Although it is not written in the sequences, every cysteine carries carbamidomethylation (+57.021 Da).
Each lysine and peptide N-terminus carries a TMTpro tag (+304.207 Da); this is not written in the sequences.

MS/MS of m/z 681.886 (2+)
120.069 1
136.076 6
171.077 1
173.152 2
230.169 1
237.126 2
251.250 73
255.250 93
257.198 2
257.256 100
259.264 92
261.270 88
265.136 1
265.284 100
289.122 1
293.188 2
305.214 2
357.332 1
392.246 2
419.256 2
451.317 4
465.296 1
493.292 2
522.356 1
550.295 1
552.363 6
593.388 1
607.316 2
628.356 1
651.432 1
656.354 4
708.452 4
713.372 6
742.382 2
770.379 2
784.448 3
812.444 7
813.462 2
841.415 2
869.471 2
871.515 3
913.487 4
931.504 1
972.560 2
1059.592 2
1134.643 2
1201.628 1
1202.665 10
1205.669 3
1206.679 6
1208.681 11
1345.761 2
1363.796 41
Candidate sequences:
- NMGYAAK 90%
Mods: only the fixed ones | Calculated mass: 1361.7623 Da | Explained intensity: 4% | Residues the ladder does not order: none
Annotated peaks:
136.076,immonium Y
305.214,tag ion
419.256,b1
451.317,y1
522.356,y2
550.295,b2
593.388,y3
607.316,b3
742.382,a4
770.379,b4
841.415,b5
Likely interfering peptide: STYGVTK (2+, m/z 682.41): b2 493.292, y2 552.363, y3 651.432, b3 656.354, y4 708.452, b4 713.372, b5 812.444, y5 871.515, b6 913.487, y6 972.560

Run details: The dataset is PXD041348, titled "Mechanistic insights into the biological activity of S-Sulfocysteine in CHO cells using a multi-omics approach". Species: Cricetulus griseus. Sample details: run type: fraction series; strain: CHO-K1 GS; material: cells; extract: tryptic peptides, high pH reversed-phase fraction; fraction: fraction 3. Digest: trypsin. Instrument = timsTOF Pro.